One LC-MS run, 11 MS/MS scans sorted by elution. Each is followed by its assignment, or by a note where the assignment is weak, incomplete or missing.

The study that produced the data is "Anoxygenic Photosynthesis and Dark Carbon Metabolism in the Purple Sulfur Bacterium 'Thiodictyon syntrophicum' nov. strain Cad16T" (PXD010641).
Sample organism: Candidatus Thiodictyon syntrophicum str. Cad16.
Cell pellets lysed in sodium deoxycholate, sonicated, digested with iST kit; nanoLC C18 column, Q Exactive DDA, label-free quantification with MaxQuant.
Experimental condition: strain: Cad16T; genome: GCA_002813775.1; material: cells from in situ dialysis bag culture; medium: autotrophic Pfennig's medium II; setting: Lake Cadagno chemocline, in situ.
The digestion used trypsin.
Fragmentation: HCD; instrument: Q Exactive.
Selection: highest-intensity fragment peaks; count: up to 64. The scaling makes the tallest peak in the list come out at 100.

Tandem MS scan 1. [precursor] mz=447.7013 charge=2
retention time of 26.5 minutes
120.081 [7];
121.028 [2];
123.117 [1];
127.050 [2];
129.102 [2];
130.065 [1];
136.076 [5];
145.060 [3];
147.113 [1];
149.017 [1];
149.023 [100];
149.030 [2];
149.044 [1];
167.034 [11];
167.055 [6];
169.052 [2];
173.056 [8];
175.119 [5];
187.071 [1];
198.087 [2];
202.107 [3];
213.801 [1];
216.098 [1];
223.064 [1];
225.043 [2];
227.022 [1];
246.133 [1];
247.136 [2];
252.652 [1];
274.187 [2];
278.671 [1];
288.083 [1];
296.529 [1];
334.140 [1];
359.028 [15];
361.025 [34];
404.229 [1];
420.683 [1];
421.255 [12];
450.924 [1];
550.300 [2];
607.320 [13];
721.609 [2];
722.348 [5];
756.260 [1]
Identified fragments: 175.12 [y1 +R] | 274.19 [y2 +V] | 421.26 [y3 +F] | 550.30 [y4 +E] | 607.32 [y5 +G] | 722.35 [y6 +D] | 173.06 [b2 +DG] | 288.08 [b3 +D] | 404.23 [y3-NH3] | 145.06 [a2] | 334.14 [int. GEF] | 120.08 [imm. F]
Candidate peptides: {"DGDGEFVR": "99%"}
Elemental formula: C37H55N11O15; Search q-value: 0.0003; Measured neutral mass: 893.388 Da

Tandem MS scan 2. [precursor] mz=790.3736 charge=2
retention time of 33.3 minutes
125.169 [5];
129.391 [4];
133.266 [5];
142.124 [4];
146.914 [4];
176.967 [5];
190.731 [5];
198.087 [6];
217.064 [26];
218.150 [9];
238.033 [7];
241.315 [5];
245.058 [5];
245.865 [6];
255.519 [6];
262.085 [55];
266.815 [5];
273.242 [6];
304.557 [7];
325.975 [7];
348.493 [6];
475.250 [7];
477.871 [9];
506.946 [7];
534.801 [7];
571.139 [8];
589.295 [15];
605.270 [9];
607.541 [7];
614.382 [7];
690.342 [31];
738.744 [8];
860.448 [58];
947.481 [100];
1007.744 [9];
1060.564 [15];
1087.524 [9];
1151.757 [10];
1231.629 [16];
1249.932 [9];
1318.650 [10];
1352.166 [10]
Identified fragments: 218.15 [y2 +AK] | 475.25 [y4 +EQ] | 589.30 [y5 +N] | 690.34 [y6 +T] | 860.45 [y8 +GL] | 947.48 [y9 +S] | 1060.56 [y10 +I] | 1231.63 [y12 +GN] | 1318.65 [y13 +S] | 262.09 [b2 +M[Oxidation]N] | 198.09 [b2-CH4SO] | 245.06 [b2-NH3]
Candidate peptides: {"M[Oxidation]NSGNISGLTNEQAK": "99%"}
Elemental formula: C62H106N20O26S; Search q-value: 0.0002; Measured neutral mass: 1578.733 Da

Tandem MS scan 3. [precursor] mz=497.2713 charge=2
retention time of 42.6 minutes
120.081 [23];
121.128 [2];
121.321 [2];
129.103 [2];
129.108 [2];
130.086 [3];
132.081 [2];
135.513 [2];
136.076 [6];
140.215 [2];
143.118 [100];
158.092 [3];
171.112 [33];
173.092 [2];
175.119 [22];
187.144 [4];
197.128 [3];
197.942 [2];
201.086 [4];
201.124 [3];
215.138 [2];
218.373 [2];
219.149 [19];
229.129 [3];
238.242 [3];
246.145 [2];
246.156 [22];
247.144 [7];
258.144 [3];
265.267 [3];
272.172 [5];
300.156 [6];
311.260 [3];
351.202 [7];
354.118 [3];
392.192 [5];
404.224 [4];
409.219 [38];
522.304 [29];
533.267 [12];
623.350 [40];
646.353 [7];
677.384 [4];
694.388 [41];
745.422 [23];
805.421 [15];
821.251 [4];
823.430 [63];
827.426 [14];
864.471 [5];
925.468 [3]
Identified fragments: 175.12 [y1 +R] | 246.16 [y2 +A] | 409.22 [y3 +Y] | 522.30 [y4 +L] | 623.35 [y5 +T] | 694.39 [y6 +A] | 823.43 [y7 +E] | 171.11 [b2 +GI] | 300.16 [b3 +E] | 158.09 [y1-NH3] | 229.13 [y2-NH3] | 392.19 [y3-NH3] | 805.42 [y7-H2O] | 143.12 [a2] | 173.09 [int. AT] | 187.14 [int. TL-CO] | 197.13 [int. TL-H2O] | 201.09 [int. EA] | 215.14 [int. TL] | 136.08 [imm. Y]
Candidate peptides: {"GIEATLYAR": "99%"}
Elemental formula: C44H72N12O14; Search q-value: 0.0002; Measured neutral mass: 992.528 Da

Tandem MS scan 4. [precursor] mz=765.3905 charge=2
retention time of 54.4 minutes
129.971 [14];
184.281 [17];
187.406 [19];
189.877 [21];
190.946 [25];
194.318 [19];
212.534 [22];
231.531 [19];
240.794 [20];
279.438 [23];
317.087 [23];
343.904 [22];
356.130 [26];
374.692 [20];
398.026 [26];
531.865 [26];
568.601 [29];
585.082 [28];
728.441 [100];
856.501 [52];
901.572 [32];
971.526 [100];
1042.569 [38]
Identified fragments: 728.44 [y7] | 856.50 [y9 +GA] | 971.53 [y10 +D] | 1042.57 [y11 +A]
Candidate peptides: {"VEAGMADGAGAIQLAR": "90%"}
Elemental formula: C63H108N20O22S; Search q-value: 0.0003; Measured neutral mass: 1528.766 Da

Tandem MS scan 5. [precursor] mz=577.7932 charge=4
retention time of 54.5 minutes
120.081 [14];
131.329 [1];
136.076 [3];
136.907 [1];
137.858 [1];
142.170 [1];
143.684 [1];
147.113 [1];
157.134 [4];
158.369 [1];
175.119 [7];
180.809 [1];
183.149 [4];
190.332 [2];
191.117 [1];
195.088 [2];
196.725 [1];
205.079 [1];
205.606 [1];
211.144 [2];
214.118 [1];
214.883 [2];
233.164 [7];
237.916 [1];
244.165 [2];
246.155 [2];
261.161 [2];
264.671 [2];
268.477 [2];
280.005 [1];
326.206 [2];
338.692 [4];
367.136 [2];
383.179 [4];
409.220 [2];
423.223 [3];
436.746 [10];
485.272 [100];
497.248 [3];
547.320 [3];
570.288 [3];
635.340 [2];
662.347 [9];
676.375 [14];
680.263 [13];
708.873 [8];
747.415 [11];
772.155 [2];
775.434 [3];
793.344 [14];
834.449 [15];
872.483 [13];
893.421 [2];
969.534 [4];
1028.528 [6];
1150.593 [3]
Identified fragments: 175.12 [y1 +R] | 246.16 [y2 +A] | 409.22 [y3 +Y] | 676.38 [y6 +PGI] | 338.69 [y6²⁺] | 747.42 [y7 +A] | 834.45 [y8 +S] | 1028.53 [y10 +GH] | 635.34 [y12²⁺ +IQ] | 708.87 [y13²⁺ +F] | 680.26 [b7] | 793.34 [b8 +L] | 570.29 [y11-NH3²⁺] | 367.14 [int. DHGG] | 120.08 [imm. F] | 136.08 [imm. Y]
Candidate peptides: {"TPDHGGDLVFIQGHSAPGIYAR": "99%"}
Elemental formula: C103H154N30O31; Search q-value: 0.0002; Measured neutral mass: 2307.144 Da
Likely co-fragmented peptide: AIPPIDTTIGR (2+), giving 547.32 [y5] | 662.35 [y6] | 775.43 [y7] | 872.48 [y8] | 969.53 [y9]

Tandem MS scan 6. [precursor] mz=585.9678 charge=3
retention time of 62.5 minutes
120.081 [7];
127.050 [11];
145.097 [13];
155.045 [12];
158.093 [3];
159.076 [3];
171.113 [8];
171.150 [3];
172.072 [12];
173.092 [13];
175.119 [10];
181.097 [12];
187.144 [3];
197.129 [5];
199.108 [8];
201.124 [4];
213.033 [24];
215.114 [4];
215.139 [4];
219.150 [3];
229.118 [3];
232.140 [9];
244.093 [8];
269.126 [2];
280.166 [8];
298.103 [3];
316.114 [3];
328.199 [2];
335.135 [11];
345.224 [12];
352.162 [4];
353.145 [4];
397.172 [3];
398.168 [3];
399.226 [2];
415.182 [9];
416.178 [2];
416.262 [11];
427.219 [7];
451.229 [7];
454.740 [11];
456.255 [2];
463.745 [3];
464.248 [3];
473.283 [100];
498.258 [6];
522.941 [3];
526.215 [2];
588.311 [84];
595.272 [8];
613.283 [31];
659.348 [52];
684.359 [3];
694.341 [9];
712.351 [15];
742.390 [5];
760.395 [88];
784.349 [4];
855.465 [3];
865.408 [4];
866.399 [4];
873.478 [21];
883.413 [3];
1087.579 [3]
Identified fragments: 175.12 [y1 +R] | 232.14 [y2 +G] | 345.22 [y3 +I] | 416.26 [y4 +A] | 473.28 [y5 +G] | 588.31 [y6 +D] | 659.35 [y7 +A] | 760.40 [y8 +T] | 873.48 [y9 +I] | 1087.58 [y11 +DV] | 172.07 [b2 +GN] | 269.13 [b3 +P] | 784.35 [b8] | 883.41 [b9 +V] | 158.09 [y1-NH3] | 215.11 [y2-NH3] | 328.20 [y3-NH3] | 456.26 [y5-NH3] | 742.39 [y8-H2O] | 855.47 [y9-H2O] | 155.05 [b2-NH3] | 352.16 [b4-H2O] | 353.15 [b4-NH3] | 451.23 [b5-H2O] | 865.41 [b9-H2O] | 145.10 [int. TA-CO] | 171.11 [int. IG] | 173.09 [int. TA] | 181.10 [int. PT-H2O] | 187.14 [int. IT-CO] | 197.13 [int. IT-H2O] | 199.11 [int. PT] | 201.12 [int. TV] | 215.14 [int. IT] | 229.12 [int. VE] | 244.09 [int. ADG] | 298.10 [int. EAD-H2O] | 316.11 [int. EAD] | 399.23 [int. ADVI] | 415.18 [int. VEAD] | 427.22 [int. PTVE] | 498.26 [int. PTVEA] | 613.28 [int. PTVEAD]
Candidate peptides: {"GNPTVEADVITADGAIGR": "99%"}
Elemental formula: C73H122N22O28; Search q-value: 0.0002; Measured neutral mass: 1754.882 Da

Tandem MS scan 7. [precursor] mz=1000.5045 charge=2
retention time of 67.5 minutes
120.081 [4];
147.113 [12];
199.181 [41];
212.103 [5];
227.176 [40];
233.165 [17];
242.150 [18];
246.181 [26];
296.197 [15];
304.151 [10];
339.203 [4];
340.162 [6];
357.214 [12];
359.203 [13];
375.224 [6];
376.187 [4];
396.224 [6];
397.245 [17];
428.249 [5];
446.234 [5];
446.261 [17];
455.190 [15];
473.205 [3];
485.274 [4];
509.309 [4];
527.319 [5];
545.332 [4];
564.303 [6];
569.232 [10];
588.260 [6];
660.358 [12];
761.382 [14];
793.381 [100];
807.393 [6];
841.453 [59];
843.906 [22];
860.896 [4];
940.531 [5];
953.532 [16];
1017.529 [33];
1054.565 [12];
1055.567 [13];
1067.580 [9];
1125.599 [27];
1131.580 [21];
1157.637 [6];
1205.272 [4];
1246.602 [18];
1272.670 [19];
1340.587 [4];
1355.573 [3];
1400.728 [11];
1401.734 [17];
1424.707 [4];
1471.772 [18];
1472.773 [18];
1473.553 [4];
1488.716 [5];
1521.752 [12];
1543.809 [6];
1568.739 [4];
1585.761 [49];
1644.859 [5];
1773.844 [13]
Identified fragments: 147.11 [y1 +K] | 246.18 [y2 +V] | 375.22 [y3 +E] | 446.26 [y4 +A] | 545.33 [y5 +V] | 660.36 [y6 +D] | 807.39 [y7 +M[Oxidation]] | 1017.53 [y9 +PL] | 1131.58 [y10 +N] | 1246.60 [y11 +D] | 1585.76 [y14 +PNQ] | 793.38 [y14²⁺] | 843.91 [y15²⁺ +T] | 1773.84 [y16 +S] | 227.18 [b2 +II] | 357.21 [y3-H2O] | 428.25 [y4-H2O] | 527.32 [y5-H2O] | 953.53 [y9-CH4SO] | 1067.58 [y10-CH4SO] | 1424.71 [y13-CH4SO] | 1521.75 [y14-CH4SO] | 1568.74 [y14-NH3] | 761.38 [y14-CH4SO²⁺] | 296.20 [b3-H2O] | 397.25 [b4-H2O] | 199.18 [a2] | 212.10 [int. PN] | 340.16 [int. PNQ] | 455.19 [int. PNQD] | 473.21 [int. PLM[Oxidation]D] | 569.23 [int. PNQDN]
Candidate peptides: {"IISTPNQDNPLM[Oxidation]DVAEVK": "99%"}
Elemental formula: C85H142N22O31S; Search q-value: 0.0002; Measured neutral mass: 1998.994 Da

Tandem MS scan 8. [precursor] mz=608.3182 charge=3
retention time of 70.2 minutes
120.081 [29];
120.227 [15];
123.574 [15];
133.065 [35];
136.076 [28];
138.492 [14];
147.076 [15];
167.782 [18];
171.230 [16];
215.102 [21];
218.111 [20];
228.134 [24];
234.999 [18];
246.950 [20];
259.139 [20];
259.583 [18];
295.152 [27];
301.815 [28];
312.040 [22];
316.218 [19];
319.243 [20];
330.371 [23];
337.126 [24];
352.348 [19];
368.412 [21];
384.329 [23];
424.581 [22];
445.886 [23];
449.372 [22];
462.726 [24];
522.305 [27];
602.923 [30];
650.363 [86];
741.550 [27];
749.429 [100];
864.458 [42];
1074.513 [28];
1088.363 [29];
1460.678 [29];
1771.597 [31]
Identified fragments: 522.31 [y4] | 650.36 [y5 +Q] | 749.43 [y6 +V] | 864.46 [y7 +D] | 1074.51 [b11] | 259.14 [y2-NH3] | 120.08 [imm. F]
Candidate peptides: {"LPSGM[Oxidation]TGTVVDVQVFTR": "90%"}
Elemental formula: C79H131N21O26S; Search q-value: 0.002; Measured neutral mass: 1821.933 Da

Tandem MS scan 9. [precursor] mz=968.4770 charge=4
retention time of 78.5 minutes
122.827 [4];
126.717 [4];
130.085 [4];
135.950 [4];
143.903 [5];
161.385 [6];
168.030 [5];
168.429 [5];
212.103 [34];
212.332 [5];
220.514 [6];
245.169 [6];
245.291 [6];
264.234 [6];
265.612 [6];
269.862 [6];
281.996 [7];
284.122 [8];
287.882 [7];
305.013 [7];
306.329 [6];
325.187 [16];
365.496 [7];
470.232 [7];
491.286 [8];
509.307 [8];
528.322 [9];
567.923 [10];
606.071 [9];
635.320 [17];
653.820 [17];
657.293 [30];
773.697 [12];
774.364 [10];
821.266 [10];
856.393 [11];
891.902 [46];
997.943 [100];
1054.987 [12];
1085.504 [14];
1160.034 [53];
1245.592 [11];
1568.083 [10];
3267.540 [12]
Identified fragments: 657.29 [y11²⁺] | 856.39 [y15²⁺] | 891.90 [y16²⁺ +A] | 997.94 [y18²⁺ +PD] | 1160.03 [y21²⁺ +PNL] | 773.70 [y21³⁺] | 1085.50 [b10] | 509.31 [b5-H2O] | 212.10 [int. PN] | 284.12 [int. PDA] | 325.19 [int. LPN]
Candidate peptides: {"LTAIQDEQGEIALGLPNLPDASVPDGADETHNREER": "60%"}
Measured neutral mass: 3869.879 Da

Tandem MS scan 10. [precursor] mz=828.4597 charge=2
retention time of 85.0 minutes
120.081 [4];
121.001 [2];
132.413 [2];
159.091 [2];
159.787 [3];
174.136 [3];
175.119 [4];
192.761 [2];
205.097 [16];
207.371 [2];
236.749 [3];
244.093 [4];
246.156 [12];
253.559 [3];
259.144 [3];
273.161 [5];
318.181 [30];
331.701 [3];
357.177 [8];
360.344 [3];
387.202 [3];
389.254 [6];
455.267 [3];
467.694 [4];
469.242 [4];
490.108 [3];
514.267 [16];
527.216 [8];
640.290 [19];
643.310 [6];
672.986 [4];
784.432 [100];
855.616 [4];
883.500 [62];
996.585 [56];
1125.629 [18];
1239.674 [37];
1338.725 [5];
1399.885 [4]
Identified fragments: 175.12 [y1 +R] | 246.16 [y2 +A] | 784.43 [y8] | 883.50 [y9 +V] | 996.59 [y10 +I] | 1125.63 [y11 +E] | 1239.67 [y12 +N] | 205.10 [b2 +FG] | 318.18 [b3 +L] | 514.27 [b5-NH3] | 643.31 [b6-NH3] | 244.09 [int. NE] | 357.18 [int. NEI] | 120.08 [imm. F]
Candidate peptides: {"FGLVNEIVPAAGLEAR": "99%"}
Elemental formula: C75H122N20O22; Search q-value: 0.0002; Measured neutral mass: 1654.905 Da

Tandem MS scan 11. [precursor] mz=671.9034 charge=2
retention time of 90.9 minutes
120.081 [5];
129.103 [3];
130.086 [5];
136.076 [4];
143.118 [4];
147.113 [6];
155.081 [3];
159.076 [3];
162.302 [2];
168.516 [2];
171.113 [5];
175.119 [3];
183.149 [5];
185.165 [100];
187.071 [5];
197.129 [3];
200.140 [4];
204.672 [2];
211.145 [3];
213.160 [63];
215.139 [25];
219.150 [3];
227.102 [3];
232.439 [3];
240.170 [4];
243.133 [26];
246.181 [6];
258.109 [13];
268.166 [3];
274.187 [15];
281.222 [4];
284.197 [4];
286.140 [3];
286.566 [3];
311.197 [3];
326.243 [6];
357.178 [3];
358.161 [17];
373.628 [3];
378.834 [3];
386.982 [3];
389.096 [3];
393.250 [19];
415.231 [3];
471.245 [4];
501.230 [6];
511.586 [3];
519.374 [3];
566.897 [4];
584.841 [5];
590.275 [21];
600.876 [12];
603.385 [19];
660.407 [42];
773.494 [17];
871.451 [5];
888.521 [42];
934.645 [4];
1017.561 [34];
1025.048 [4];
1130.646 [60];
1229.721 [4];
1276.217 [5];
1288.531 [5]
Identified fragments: 147.11 [y1 +K] | 246.18 [y2 +V] | 393.25 [y3 +F] | 603.39 [y5 +PI] | 660.41 [y6 +G] | 773.49 [y7 +L] | 888.52 [y8 +D] | 1017.56 [y9 +E] | 1130.65 [y10 +L] | 1229.72 [y11 +V] | 213.16 [b2 +LV] | 326.24 [b3 +L] | 129.10 [y1-H2O] | 130.09 [y1-NH3] | 185.17 [a2] | 143.12 [int. LG-CO] | 155.08 [int. GP] | 171.11 [int. LG] | 183.15 [int. PI-CO] | 211.15 [int. PI] | 215.14 [int. LE-CO] | 243.13 [int. LE] | 268.17 [int. LGP] | 286.14 [int. DLG] | 358.16 [int. LED] | 415.23 [int. GPIF] | 471.25 [int. LEDL] | 120.08 [imm. F]
Candidate peptides: {"LVLEDLGPIFVK": "99%"}
Elemental formula: C65H107N13O17; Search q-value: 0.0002; Measured neutral mass: 1341.792 Da